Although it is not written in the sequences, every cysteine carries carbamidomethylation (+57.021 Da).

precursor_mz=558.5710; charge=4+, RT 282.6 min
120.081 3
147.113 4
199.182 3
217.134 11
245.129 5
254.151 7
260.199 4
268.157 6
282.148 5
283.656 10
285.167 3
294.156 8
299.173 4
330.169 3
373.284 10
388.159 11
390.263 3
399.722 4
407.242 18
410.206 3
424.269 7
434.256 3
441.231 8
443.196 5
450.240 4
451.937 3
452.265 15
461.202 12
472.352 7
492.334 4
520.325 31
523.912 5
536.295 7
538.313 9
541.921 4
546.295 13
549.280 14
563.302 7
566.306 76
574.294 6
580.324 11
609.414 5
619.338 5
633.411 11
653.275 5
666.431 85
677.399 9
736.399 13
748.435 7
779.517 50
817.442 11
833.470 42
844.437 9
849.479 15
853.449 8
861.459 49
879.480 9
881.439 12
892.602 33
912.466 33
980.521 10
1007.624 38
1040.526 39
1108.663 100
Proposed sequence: EGLQRPPTPFTDLLGHVLLK, probability 0.99
PTMs: none
Chemical formula: C103H167N27O28
Calculated monoisotopic mass: 2230.2474 Da
Precursor error: +3.4 ppm
Share of listed intensity explained: 59%
Backbone bonds with an ion: 11 of 19
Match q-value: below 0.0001
Measured neutral mass: 2230.255 Da
Fragment assignments:
147.113,y1
260.199,y2
373.284,y3
472.352,y4
609.414,y5
666.431,y6
779.517,y7
390.263,y7 2+
892.602,y8
1007.624,y9
1108.663,y10
879.480,b8
282.148,b3-H2O
410.206,b4-H2O
566.306,b5-H2O
283.656,b5-H2O 2+
861.459,b8-H2O
217.134,int PF-CO
245.129,int PF
285.167,int QR
294.156,int GHV
299.173,int GLQ
330.169,int TDL
407.242,int LGHV
452.265,int RPPT
461.202,int PFTD
574.294,int PFTDL
120.081,imm F

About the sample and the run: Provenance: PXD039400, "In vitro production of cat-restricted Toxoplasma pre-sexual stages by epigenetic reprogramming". Organisms in this study: Homo sapiens and Toxoplasma gondii RH. Recorded for this sample: strain: RH AP2XII-1 mAID / AP2XI-2 mAID; material: infected human foreskin fibroblast cells; genotype: AP2XII-1 and AP2XI-2 conditional double knockdown (auxin-inducible degron); treatment: indole-3-acetic acid (AP2 depletion); time: 48 h; medium: DMEM with 10% fetal bovine serum. Protein cleavage by trypsin. Instrument used: Q Exactive HF.